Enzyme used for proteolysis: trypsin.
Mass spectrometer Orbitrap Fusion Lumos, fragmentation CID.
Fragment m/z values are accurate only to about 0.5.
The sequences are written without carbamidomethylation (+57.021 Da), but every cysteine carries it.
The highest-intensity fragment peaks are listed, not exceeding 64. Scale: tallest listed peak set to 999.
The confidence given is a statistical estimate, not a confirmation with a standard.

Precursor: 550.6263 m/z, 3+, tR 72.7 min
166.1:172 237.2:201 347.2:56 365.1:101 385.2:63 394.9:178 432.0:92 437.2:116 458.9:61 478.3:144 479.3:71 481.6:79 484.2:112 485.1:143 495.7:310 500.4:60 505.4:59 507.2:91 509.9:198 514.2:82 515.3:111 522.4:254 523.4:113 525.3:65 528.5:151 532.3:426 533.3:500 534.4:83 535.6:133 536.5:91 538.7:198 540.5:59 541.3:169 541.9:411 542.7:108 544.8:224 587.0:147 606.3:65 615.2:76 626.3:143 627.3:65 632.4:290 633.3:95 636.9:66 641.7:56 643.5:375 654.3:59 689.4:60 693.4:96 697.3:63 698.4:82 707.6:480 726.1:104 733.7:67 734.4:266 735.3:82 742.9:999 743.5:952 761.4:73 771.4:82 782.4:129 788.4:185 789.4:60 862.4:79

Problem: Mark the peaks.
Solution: 166.1 y1 +F; 237.2 y2 +A; 365.1 y3 +Q; 478.3 y4 +L; 606.3 y5 +Q; 734.4 y6 +Q; 862.4 y7 +Q; 533.3 b5; 632.4 b6 +V; 689.4 b7 +G; 788.4 b8 +V; 394.9 b8^2+; 458.9 b9^2+ +Q; 587.0 b11^2+ +QQ; 643.5 b12^2+ +L; 707.6 b13^2+ +Q; 742.9 b14^2+ +A; 347.2 y3-18; 515.3 b5-18; 615.2 b6-17; 698.4 b13-18^2+; 544.8 parent-18^3+; 534.4 b5 M+1; 633.3 b6 M+1; 735.3 y6 M+1; 789.4 b8 M+1

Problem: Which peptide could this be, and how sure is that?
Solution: FANSLVGVQQQLQAF, secure

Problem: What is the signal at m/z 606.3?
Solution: m/z 606.3 is assigned as y5, that is, the last 5 residues (QLQAF), charge 1+.

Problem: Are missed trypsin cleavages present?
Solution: None present.

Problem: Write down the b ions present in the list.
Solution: b5, b6, b7, b8, b9, b11, b12, b13 and b14.

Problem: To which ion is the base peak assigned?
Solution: mz=742.9; ion=b14^2+; description=the first 14 residues (FANSLVGVQQQLQA), charge 2+